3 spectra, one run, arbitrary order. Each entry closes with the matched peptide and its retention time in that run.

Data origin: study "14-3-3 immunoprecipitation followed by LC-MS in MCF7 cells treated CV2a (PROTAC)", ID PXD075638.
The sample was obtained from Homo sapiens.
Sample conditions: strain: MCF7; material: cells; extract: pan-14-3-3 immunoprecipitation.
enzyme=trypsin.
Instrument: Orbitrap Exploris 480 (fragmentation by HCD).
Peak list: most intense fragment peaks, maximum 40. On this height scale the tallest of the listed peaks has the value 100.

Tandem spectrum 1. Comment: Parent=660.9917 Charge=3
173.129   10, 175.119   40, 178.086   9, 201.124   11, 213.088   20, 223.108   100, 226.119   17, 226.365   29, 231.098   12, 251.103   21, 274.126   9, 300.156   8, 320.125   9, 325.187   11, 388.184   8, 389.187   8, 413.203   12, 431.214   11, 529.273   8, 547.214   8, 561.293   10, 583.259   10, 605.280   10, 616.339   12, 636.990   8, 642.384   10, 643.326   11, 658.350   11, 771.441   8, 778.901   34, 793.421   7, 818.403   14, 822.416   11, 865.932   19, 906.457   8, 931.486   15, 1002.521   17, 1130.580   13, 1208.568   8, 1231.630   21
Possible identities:
  SYSSPDITQAIQEEEKR [99%]
Explained peaks: 175.119 [y1] | 818.403 [y6] | 931.486 [y7] | 1002.521 [y8] | 1130.580 [y9] | 1231.630 [y10] | 778.901 [y13^2] | 822.416 [y14^2] | 865.932 [y15^2] | 251.103 [b2] | 320.125 [b3-H2O] | 223.108 [a2] | 213.088 [internal PD] | 413.203 [internal SPDI]
Elution time: 44.5 minutes

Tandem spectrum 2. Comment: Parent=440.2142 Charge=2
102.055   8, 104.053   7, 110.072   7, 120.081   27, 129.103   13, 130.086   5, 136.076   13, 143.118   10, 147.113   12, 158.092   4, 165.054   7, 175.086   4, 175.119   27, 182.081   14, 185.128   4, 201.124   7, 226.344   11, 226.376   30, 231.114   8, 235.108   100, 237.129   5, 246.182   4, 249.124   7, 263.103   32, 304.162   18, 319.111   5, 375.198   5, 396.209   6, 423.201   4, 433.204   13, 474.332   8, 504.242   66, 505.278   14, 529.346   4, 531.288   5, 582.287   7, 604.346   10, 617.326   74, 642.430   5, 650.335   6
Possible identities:
  DFLAEER [99%]
Explained peaks: 175.119 [y1] | 304.162 [y2] | 433.204 [y3] | 504.242 [y4] | 617.326 [y5] | 263.103 [b2] | 158.092 [y1-NH3] | 235.108 [a2] | 185.128 [internal LA] | 102.055 [imm E] | 120.081 [imm F]
Elution time: 35.2 minutes

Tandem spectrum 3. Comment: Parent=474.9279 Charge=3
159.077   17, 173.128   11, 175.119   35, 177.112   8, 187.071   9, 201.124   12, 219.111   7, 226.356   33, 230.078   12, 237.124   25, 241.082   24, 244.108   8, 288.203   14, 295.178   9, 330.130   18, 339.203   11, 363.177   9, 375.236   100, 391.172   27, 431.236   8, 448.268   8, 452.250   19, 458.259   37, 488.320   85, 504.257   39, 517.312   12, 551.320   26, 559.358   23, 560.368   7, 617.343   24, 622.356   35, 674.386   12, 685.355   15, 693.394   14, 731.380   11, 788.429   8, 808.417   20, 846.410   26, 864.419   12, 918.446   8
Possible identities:
  EAAHLLNDALSIR [99%]
Explained peaks: 175.119 [y1] | 288.203 [y2] | 375.236 [y3] | 488.320 [y4] | 559.358 [y5] | 674.386 [y6] | 788.429 [y7] | 864.419 [b8] | 391.172 [b4-H2O] | 504.257 [b5-H2O] | 617.343 [b6-H2O] | 731.380 [b7-H2O] | 846.410 [b8-H2O] | 918.446 [b9-NH3] | 159.077 [internal DA-CO] | 173.128 [internal LS-CO] | 187.071 [internal DA] | 201.124 [internal LS] | 230.078 [internal ND]
Elution time: 48.4 minutes